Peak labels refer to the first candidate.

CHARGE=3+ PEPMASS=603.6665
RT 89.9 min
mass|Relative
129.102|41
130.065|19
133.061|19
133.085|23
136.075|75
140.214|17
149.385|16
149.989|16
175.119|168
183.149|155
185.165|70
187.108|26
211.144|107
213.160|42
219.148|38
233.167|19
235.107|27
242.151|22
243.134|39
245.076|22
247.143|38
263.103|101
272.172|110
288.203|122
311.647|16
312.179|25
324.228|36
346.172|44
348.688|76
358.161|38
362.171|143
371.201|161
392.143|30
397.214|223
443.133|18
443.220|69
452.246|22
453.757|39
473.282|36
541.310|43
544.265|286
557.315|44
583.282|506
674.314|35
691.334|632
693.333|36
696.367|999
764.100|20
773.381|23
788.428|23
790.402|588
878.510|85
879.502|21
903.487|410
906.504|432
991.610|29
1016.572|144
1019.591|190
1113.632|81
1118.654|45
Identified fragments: b6 696.367, y5 691.334, y6 790.402, b5 583.282, b8 906.504, y7 903.487, y4 544.265, b7++ 397.214, b9 1019.591, y1 175.119, b3 371.201, int LP-CO 183.149, y8 1016.572, int LP 211.144, a8 878.510, y9 1113.632, b6++ 348.688, int LV-CO 185.165, y3 443.220, b10 1118.654, y5++ 346.172, y9++ 557.315, int LV 213.160, b8++ 453.757, int VF-CO 219.148, int VF 247.143, int LPI 324.228, y5-NH3 674.314, y2 312.179, y6-NH3 773.381, y7++ 452.246
Candidate: RVDPDLPILVFTMHR
Match probability: 99%
PTMs: none | Molecular formula: C82H133N23O21S | Calculated monoisotopic mass: 1807.9767 Da | Explained intensity: 83% | Source protein: Methanol utilization control regulatory protein MoxX (moxX, P29904) | Position in protein: 85-99 | Measured neutral mass: 1807.978 Da

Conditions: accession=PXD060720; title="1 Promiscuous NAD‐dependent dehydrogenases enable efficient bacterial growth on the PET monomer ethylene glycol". Derived from Paracoccus denitrificans SD1. The study asks which enzymes let Paracoccus denitrificans grow on the PET monomer ethylene glycol. Label-free whole-cell proteomics compared cells grown on ethylene glycol with cells grown on glyoxylate, and also profiled laboratory-evolved strains grown on ethylene glycol. Sample details: material: cells. The peptides come from proteins digested with trypsin. These are HCD spectra acquired on Orbitrap Exploris 480.